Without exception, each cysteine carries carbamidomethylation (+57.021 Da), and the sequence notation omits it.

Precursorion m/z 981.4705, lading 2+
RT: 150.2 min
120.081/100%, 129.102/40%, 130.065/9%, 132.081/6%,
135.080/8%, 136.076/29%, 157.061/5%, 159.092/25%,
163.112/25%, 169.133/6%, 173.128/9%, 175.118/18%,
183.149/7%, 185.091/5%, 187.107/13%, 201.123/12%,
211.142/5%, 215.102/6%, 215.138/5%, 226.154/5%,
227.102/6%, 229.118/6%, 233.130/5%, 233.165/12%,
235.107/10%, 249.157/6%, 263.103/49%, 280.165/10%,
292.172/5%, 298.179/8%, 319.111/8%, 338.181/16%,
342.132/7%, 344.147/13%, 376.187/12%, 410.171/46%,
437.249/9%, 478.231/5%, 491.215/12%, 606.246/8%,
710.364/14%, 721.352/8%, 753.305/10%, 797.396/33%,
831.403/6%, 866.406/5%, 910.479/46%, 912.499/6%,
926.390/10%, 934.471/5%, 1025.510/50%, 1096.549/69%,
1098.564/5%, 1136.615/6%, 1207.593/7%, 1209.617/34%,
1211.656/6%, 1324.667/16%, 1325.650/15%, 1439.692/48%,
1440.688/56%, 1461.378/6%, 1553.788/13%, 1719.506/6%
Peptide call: FDFIDDLADLSCLVYR
Probability correct: 0.99
Modifications: only the fixed ones; Elemental formula: C89H132N20O28S; Monoisotopic mass: 1960.9241 Da; Explained intensity: 67%; Cleavages seen: 13 of 15; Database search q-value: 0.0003; From protein: Enhancer of rudimentary homolog (ERH, P84090); Species: Homo sapiens
Peak annotations: imm F = 120.081; y9 = 1096.549; y12 13C = 1440.688; y8 = 1025.510; b2 = 263.103; y12 = 1439.692; y7 = 910.479; b3 = 410.171; y10 = 1209.617; y6 = 797.396; imm Y = 136.076; y1 = 175.118; y11 = 1324.667; y2 = 338.181; y5 = 710.364; int. IDD = 344.147; int. DFID = 491.215; int. LS = 201.123; int. DFI = 376.187; b6 = 753.305; a2 = 235.107; y3 = 437.249; int. LS-CO = 173.128; int. ID = 229.118; b7 = 866.406

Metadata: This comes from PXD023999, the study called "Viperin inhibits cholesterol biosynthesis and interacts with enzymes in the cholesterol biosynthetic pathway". This one is from Homo sapiens. Recorded for this sample: strain: HEK293T; material: cells; genotype: 3x-FLAG-viperin overexpression; treatment: anti-FLAG pull-down; extract: anti-FLAG immunoprecipitation. The sample was digested using trypsin. For these measurements the instrument was Orbitrap Fusion and fragmentation was done by HCD.